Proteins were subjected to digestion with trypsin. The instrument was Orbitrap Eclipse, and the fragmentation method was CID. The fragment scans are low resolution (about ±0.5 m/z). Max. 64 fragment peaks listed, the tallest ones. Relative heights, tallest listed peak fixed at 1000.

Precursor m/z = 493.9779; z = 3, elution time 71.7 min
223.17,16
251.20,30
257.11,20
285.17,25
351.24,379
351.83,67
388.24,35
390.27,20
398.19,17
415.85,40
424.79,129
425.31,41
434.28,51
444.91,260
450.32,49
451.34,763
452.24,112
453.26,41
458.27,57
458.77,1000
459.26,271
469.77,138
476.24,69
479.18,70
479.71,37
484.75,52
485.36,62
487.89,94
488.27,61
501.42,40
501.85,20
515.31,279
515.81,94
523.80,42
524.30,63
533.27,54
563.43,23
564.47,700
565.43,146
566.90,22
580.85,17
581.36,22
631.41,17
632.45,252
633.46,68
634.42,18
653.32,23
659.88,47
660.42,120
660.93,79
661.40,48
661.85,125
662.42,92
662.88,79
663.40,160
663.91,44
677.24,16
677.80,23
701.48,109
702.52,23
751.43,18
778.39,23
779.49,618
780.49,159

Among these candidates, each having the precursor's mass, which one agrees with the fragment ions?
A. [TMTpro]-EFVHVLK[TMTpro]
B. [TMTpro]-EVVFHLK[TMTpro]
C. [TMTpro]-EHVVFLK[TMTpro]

B, sequence [TMTpro]-EVVFHLK[TMTpro]. Tally of matched b and y ions: 9 for A, 12 for B and 6 for C.

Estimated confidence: high
Ions assigned:
* 351.24 = y3²⁺
* 424.79 = y4²⁺
* 451.34 = y1
* 452.24 = y1 iso1
* 458.77 = b5²⁺
* 515.31 = b6²⁺ or b2-H2O
* 533.27 = b2
* 564.47 = y2
* 565.43 = y2 iso1
* 632.45 = b3
* 633.46 = b3 iso1
* 701.48 = y3
* 702.52 = y3 iso1
* 779.49 = b4
* 780.49 = b4 iso1